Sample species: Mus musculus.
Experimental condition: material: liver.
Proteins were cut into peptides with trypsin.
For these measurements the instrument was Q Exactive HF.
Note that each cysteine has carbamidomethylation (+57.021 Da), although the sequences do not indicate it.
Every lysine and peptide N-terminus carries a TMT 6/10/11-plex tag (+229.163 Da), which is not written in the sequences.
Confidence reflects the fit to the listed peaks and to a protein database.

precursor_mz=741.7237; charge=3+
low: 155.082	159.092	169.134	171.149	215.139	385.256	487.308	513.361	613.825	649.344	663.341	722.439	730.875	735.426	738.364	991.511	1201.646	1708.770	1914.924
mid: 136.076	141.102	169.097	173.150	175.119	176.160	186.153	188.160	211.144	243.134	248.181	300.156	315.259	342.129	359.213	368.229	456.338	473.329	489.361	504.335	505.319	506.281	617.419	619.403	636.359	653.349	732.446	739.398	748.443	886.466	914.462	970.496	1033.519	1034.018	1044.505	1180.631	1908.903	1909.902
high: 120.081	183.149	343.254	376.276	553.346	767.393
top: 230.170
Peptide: not identified
Measured neutral mass: 2222.149 Da